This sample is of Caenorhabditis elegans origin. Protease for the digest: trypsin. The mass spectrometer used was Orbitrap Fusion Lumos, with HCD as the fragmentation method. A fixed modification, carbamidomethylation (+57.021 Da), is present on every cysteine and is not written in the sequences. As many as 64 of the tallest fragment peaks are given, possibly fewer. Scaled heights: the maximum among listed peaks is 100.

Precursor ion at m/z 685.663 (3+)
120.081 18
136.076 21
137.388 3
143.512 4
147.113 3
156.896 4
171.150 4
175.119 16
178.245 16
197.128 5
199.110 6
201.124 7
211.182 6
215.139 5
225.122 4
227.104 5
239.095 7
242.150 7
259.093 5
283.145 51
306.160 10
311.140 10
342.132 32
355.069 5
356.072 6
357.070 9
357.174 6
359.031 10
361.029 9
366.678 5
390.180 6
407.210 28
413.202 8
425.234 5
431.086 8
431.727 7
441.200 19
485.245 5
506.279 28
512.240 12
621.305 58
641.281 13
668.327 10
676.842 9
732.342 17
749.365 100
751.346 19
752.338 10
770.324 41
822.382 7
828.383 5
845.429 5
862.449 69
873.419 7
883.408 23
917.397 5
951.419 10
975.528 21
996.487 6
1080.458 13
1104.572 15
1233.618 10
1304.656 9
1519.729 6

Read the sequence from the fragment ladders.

The neutral mass of the precursor (m/z 685.663, 3+) is 2053.967 Da.

Stepping through the y ions from the C-terminus, beginning from water plus a proton (19.018):
y1 175.119: +156.101 = R
y2 306.160: +131.041 = M
y3 407.210: +101.050 = T
y4 506.279: +99.069 = V
y5 621.305: +115.026 = D
y6 749.365: +128.060 = Q
y7 862.449: +113.084 = L/I
y8 975.528: +113.079 = L/I
y9 1104.572: +129.044 = E
y10 1233.618: +129.046 = E
y11 1304.656: +71.038 = A
MH+ minus the last y ion: 750.32 = an unresolved gap

Starting from a proton (1.007), the b series reads from the N-terminus:
b2 311.140: +310.133 = a gap that fits F + Y (order open)
b(n) 951.419: +640.279 = an unresolved gap
b(n) 1080.458: +129.039 = E

Between the cleavages of b 311.140 and y 1304.656, by the precursor mass: 440.19 = an unresolved gap

Reading, N- to C-terminus: [310.133 Da][440.19 Da]AEELLQDVTMR (unresolved stretches are given as masses). Any L could be I.

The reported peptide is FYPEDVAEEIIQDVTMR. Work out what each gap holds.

FY weighs 310.132, for the gap of 310.133.
PEDV weighs 440.191, for the gap of 440.19.
Calculated mass 2053.967 Da; observed 2053.967 Da.

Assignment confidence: firm
Annotated peaks: {"imm. F": 120.08, "imm. Y": 136.08, "y1": 175.12, "internal-PE-28": 199.11, "internal-VT": 201.12, "internal-PE": 227.10, "internal-IQ": 242.15, "internal-EE": 259.09, "a2": 283.15, "y2": 306.16, "b2": 311.14, "internal-PED": 342.13, "b3-18": 390.18, "y3": 407.21, "y7^2": 431.73, "internal-PEDV": 441.20, "y4": 506.28, "internal-PEDVA": 512.24, "y5": 621.31, "internal-PEDVAE": 641.28, "y6-17": 732.34, "y6": 749.37, "y7-17": 845.43, "y7": 862.45, "b8": 951.42, "y8": 975.53, "b9": 1080.46, "y9": 1104.57, "y10": 1233.62, "y11": 1304.66}